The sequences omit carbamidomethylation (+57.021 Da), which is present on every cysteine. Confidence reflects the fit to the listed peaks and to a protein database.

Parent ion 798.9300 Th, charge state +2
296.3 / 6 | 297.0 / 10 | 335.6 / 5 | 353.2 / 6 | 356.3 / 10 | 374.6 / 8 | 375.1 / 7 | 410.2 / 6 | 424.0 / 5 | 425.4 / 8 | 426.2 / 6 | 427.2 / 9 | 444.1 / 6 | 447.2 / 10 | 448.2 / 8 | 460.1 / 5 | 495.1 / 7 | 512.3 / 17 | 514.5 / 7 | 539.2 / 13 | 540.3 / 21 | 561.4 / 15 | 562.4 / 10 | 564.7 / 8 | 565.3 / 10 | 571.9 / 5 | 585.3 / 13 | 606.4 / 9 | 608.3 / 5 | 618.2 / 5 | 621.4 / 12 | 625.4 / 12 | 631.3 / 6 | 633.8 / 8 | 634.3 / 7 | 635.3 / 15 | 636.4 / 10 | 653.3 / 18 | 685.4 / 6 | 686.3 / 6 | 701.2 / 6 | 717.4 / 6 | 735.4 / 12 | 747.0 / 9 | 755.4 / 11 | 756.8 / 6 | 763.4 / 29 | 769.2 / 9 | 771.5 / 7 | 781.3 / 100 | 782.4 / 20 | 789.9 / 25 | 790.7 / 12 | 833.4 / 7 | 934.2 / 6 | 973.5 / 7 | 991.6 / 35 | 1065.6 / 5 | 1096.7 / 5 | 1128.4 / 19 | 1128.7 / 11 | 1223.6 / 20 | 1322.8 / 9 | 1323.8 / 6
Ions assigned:
- 991.6: y10
- 789.9: p-H2O 2+
- 1223.6: b11
- 621.4: y12 2+
- 1128.7: y11
- 356.3: b3
- 1322.8: b12
- 606.4: b5
- 564.7: y11 2+
- 973.5: y10-H2O
- 1323.8: b12 13C
Proposed peptide: LLEIHGTSKEDVGAK
Confidence in the match: confident
PTMs: none
Elemental formula: C69H117N19O24
Calculated mass: 1595.8519 Da
Error: -4.0 ppm
Explained intensity: 20%
Bonds covered: 5 of 14
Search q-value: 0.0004
Stretches of unproven order: L1-E3, G6-D11, G13-K15

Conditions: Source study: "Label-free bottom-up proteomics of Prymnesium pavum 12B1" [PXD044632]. Biological source: Prymnesium parvum. The sample: strain: 12B1; material: lyophilized cell pellet; extract: tryptic peptides (urea/SDS lysate). Digestion: trypsin. Setup: Orbitrap Fusion, CID. The fragment scans are low resolution (about ±0.5 m/z).